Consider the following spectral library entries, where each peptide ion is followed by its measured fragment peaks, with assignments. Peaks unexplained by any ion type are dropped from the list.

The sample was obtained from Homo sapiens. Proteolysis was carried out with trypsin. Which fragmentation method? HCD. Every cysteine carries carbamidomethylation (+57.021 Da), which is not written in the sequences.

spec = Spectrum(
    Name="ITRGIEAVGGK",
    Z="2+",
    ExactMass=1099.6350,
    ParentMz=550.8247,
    ions={
    101.108: (34, "immonium K"),
    102.056: (28, "immonium E"),
    112.087: (27, "immonium R-NH3"),
    129.102: (727, "y1-H2O"),
    130.086: (272, "y1-NH3"),
    147.113: (446, "y1"),
    157.097: (25, "internal VG"),
    186.123: (126, "y2-H2O"),
    187.108: (27, "y2-NH3"),
    187.144: (51, "a2"),
    204.134: (406, "y2"),
    215.139: (51, "b2"),
    244.128: (19, "y3-NH3"),
    261.155: (999, "y3"),
    300.154: (20, "internal GIE"),
    335.693: (22, "b6^2+"),
    360.224: (153, "y4"),
    371.242: (31, "b3"),
    431.260: (170, "y5"),
    485.767: (25, "y10-NH3^2+"),
    494.278: (40, "y10^2+"),
    494.784: (44, "y10^2+ iso1"),
    513.354: (36, "a5"),
    541.345: (45, "b5"),
    541.821: (143, "prec-H2O^2+"),
    560.302: (44, "y6"),
    670.388: (350, "b6"),
    713.430: (58, "a7"),
    730.412: (97, "y8"),
    741.424: (505, "b7"),
    812.497: (419, "a8"),
    822.474: (26, "b8-H2O"),
    840.492: (550, "b8"),
    897.513: (345, "b9"),
    926.539: (97, "a10"),
    954.536: (370, "b10"),
    987.551: (24, "y10")
}
)
Probability: 0.99